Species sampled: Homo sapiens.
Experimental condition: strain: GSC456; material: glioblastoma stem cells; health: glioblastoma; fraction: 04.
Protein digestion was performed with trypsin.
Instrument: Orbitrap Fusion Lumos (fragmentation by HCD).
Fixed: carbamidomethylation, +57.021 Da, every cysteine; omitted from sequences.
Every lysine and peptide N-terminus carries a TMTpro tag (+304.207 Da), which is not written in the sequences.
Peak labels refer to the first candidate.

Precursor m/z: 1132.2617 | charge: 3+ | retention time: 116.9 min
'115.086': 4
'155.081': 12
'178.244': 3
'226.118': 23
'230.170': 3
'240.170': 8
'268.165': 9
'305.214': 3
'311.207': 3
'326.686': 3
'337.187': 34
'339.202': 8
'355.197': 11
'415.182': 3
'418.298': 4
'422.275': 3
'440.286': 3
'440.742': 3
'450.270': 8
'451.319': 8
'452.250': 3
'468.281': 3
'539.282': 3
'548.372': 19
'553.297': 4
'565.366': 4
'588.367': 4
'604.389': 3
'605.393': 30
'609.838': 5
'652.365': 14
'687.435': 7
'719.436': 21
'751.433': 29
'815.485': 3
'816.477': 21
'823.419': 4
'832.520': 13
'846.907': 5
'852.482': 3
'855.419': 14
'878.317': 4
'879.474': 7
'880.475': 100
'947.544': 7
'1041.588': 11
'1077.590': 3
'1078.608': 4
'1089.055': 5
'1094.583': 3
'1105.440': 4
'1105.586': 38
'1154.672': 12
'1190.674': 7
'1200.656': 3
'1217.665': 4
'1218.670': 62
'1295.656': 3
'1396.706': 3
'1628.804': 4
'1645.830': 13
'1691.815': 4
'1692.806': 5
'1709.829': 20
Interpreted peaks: 451.32 = y1 | 548.37 = y2 | 605.39 = y3 | 719.44 = y4 | 832.52 = y5 | 947.54 = y6 | 1094.58 = y7 | 1295.66 = y9 | 1396.71 = y10 | 1709.83 = y13 | 855.42 = y13 2+ | 1089.06 = y18 2+ | 452.25 = b1 | 539.28 = b2 | 652.37 = b3 | 751.43 = b4 | 880.48 = b5 | 1105.59 = b7 | 1218.67 = b8 | 588.37 = y3-NH3 | 1645.83 = y13-CH4SO | 1691.82 = y13-H2O | 1692.81 = y13-NH3 | 823.42 = y13-CH4SO 2+ | 846.91 = y13-NH3 2+ | 687.44 = b4-CH4SO | 816.48 = b5-CH4SO | 1041.59 = b7-CH4SO | 1154.67 = b8-CH4SO | 1200.66 = b8-H2O | 852.48 = a5 | 1077.59 = a7 | 1190.67 = a8 | 155.08 = int. PG | 226.12 = int. PQ | 268.17 = int. IPG | 339.20 = int. PQI | 355.20 = int. PGIS | 415.18 = int. PTDT | 468.28 = int. PGISI | 305.21 = tag ion
Hits:
- M[+15.9949]SLVEPQIPGISIPTDTSNM[+15.9949]DLNGPK: 0.99
Matched intensity: 82%
Bonds covered: 17 of 25
Precursor neutral mass: 3393.763 Da
Order not fixed by the main ion series: P6-Q7, P9-I13, P14-D16, S18-N19